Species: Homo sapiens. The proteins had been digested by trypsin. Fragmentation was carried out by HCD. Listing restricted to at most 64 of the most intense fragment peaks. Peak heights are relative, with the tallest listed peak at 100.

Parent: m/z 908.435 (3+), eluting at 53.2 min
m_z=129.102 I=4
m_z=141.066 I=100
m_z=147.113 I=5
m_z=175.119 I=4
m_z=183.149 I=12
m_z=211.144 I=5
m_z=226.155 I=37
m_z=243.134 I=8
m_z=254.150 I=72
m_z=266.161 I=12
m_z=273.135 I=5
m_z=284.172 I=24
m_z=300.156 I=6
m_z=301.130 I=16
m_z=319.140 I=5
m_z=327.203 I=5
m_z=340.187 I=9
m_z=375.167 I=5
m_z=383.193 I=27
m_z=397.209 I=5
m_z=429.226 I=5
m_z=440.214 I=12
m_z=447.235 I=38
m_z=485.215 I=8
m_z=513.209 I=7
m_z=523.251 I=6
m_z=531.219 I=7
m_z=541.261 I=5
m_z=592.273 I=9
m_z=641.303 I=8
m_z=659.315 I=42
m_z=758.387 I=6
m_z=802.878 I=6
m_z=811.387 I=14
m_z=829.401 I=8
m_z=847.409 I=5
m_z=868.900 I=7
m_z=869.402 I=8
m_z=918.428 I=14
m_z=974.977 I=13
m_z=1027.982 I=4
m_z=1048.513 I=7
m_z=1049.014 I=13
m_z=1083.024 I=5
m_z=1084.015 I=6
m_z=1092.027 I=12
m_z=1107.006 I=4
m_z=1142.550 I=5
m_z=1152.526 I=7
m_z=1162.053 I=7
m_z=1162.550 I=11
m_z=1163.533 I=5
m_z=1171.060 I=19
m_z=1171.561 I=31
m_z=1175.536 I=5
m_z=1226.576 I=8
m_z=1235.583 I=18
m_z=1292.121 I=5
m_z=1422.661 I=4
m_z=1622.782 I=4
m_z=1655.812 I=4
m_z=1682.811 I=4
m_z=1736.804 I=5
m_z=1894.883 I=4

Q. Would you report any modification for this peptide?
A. Yes, this peptide has carbamylation on the N-terminus and carbamidomethylation on C17.

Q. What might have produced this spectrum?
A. [Carbamyl]-PLEGTSFIVDQANRPHC[Carbamidomethyl]VPDYHK - 0.99

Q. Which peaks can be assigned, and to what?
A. y1-H2O 129.102 | b1 141.066 | y1 147.113 | a2 226.155 | int. LE 243.134 | b2 254.150 | y2-H2O 266.161 | int. YH-CO 273.135 | y2 284.172 | int. LEG 300.156 | int. YH 301.130 | b3 383.193 | y3-H2O 429.226 | b4 440.214 | y3 447.235 | int. PDYH 513.209 | b5-H2O 523.251 | b5 541.261 | y5-H2O 641.303 | y5 659.315 | y6 758.387 | y13-NH3²⁺ 802.878 | y13²⁺ 811.387 | y14²⁺ 868.900 | y14²⁺ M+1 869.402 | y16²⁺ 974.977 | y17²⁺ 1048.513 | y17²⁺ M+1 1049.014 | y18-H2O²⁺ 1083.024 | y18²⁺ 1092.027 | y19²⁺ 1142.550 | y9 1152.526 | y20-H2O²⁺ 1162.053 | y20-NH3²⁺ 1162.550 | y20²⁺ 1171.060 | y20²⁺ M+1 1171.561 | y21-H2O²⁺ 1226.576 | y21²⁺ 1235.583 | y22²⁺ 1292.121 | y11 1422.661 | y14 1736.804

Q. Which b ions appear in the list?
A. b1, b2, b3, b4 and b5.

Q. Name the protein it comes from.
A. Zyxin (ZYX, Q15942), residues 476 to 498.

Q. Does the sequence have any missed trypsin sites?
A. No missed cleavages.